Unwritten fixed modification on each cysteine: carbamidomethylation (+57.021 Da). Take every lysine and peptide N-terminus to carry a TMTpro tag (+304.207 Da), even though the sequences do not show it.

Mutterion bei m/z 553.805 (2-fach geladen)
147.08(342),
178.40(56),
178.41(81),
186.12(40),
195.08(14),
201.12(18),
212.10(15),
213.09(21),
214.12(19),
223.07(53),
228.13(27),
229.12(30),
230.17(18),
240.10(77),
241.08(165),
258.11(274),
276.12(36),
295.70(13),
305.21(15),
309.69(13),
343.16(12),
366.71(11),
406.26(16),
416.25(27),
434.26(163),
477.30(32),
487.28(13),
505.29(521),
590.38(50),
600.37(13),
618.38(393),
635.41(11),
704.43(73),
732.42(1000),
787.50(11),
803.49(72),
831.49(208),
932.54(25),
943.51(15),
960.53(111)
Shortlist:
* EAINVEQ (confidence 0.99)
Explained intensity: 86%
Taxon: Homo sapiens
Measured neutral mass: 1105.595 Da
Order taken from the database: none
Assignments: 732.42 (b4), 505.29 (b2), 618.38 (b3), 147.08 (y1), 258.11 (y2-H2O), 831.49 (b5), 434.26 (b1), 960.53 (b6), 704.43 (a4), 803.49 (a5), 590.38 (a3), 186.12 (NV-CO internal), 276.12 (y2), 477.30 (a2), 229.12 (VE internal), 228.13 (IN internal), 932.54 (a6), 214.12 (NV internal), 201.12 (VE-CO internal), 406.26 (a1), 943.51 (b6-NH3), 305.21 (whole tag), 487.28 (b2-H2O), 600.37 (b3-H2O), 343.16 (NVE internal)

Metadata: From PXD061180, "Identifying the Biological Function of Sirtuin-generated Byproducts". The biological source of the sample is Homo sapiens. Experimental condition: strain: HCT116; material: cell lysate; extract: soluble fraction after 48-58 °C heat gradient; multiplexed treatments: water control, O-acetyl-ADP-ribose, ADP-ribose, nicotinamide, NAD, AMP (1 mM each). The peptides come from proteins digested with trypsin. Tandem mass spectra were obtained on Orbitrap Fusion Lumos by means of HCD fragmentation.